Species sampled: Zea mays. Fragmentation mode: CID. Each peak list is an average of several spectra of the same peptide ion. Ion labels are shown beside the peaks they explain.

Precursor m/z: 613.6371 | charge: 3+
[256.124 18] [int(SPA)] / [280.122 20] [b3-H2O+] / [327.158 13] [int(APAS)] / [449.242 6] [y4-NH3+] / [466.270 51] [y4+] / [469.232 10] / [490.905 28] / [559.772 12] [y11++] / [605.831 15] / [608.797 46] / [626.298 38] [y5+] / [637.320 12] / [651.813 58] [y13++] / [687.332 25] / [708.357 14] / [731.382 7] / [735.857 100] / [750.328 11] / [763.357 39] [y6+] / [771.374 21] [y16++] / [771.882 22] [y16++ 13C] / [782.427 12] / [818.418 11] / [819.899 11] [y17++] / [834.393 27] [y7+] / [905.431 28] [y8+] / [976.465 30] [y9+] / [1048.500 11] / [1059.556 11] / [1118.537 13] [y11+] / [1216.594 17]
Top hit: [+42.0106]-ASPAPASPAAAAAHC[+57.0215]PPPR
Reliability: near certain, 99%
Modified residues: acetylation on the N-terminus and carbamidomethylation on C15
Elemental formula: C79H123N25O24S
Calculated mass: 1837.8894 Da
Explained intensity: 55%